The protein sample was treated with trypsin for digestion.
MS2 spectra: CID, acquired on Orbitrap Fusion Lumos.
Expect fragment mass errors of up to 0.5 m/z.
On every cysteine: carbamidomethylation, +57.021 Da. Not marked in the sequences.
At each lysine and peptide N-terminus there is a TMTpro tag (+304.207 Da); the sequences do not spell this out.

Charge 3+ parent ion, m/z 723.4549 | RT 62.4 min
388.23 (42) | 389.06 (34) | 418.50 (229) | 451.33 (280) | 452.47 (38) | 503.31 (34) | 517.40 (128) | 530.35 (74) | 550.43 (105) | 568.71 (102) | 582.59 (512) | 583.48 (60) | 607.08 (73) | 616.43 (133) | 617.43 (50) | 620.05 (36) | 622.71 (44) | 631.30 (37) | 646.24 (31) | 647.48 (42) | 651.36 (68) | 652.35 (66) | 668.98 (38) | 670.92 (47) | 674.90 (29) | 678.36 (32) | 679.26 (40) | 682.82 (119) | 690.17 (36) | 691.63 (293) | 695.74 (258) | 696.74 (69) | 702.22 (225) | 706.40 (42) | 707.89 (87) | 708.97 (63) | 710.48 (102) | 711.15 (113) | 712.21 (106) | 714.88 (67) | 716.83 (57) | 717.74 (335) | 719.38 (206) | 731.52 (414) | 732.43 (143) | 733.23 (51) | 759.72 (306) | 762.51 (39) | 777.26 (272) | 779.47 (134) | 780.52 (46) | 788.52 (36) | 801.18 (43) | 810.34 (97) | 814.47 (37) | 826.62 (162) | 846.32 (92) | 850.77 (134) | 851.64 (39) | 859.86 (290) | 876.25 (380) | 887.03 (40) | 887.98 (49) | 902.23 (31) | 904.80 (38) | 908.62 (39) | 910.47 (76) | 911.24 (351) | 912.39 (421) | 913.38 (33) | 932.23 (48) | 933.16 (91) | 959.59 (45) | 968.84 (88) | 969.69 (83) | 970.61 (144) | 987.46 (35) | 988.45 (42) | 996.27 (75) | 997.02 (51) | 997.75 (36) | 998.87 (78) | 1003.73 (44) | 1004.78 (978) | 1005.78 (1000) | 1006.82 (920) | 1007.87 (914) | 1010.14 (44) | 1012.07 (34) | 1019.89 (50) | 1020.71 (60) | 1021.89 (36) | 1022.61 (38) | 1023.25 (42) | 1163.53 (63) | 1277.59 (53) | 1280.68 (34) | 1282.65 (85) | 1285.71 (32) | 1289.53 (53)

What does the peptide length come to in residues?
The peptide is 11 residues long.

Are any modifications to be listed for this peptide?
No, none.

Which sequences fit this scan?
LVVDKPEQTVK
Probability: 0.99
Also possible: n/a

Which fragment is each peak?
y6: 1005.78
b5^2+: 582.59
b4: 731.52
y10^2+: 876.25
precursor-18^3+: 717.74
b8^2+: 759.72
b10^2+: 859.86
y1: 451.33
y8^2+: 777.26
b7^2+: 695.74
y7^2+: 719.38
y9^2+: 826.62
b4 M+1: 732.43
b10-18^2+: 850.77
y4: 779.47
b3: 616.43
b2: 517.40
y2: 550.43
y7-18^2+: 710.48
b9^2+: 810.34
b3 M+1: 617.43
y4 M+1: 780.52
y4-17: 762.51
y5: 908.62
y1 M+1: 452.47
y6^2+: 503.31